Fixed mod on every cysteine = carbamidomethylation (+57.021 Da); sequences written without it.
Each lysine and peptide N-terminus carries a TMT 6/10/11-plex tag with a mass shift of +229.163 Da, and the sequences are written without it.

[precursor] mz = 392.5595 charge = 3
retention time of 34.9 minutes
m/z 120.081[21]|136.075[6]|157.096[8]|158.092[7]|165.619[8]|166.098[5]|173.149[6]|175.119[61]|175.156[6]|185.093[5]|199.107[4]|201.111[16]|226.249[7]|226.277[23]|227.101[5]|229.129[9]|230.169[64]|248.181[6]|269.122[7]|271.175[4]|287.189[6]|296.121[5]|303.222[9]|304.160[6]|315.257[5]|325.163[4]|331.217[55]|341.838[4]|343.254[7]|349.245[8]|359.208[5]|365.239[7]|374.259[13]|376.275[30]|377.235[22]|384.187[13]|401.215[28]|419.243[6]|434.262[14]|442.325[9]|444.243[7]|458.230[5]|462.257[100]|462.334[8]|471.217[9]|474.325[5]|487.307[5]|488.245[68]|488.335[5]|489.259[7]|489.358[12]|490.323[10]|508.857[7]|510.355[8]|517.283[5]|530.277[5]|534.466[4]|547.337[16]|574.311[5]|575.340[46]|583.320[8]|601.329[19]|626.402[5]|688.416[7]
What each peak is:
y1+	175.119
y2+	304.160
y3+	401.215
y3++	201.111
y4+	488.245
y5+	601.329
b1+	331.217
b2+	462.257
b3+	575.340
y1-NH3+	158.092
y3-NH3+	384.187
y4-NH3+	471.217
y5-H2O+	583.320
b2-H2O+	444.243
a1+	303.222
a2+	434.262
internal SP-CO	157.096
internal SP	185.093
internal PE-CO	199.107
internal PE	227.101
intact tag	230.169
Candidate: TMIISPER
Assignment confidence: 99%
Calculated monoisotopic mass: 1174.6583 Da; Precursor mass error: -1.4 ppm; Intensity explained: 61%; Bonds covered: 7 of 7; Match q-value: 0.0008

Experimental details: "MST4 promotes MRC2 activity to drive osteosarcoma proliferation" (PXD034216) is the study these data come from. Sample from Homo sapiens. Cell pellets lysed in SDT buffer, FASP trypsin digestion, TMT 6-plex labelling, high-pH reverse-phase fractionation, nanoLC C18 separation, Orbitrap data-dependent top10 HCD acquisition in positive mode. The sample: strain: SaOS-2; material: osteosarcoma cells; tmt mix: MST4 overexpression and empty vector control, three replicates each. The protease here was trypsin. The peptide ions were fragmented by HCD; the mass spectrometer was Orbitrap Fusion.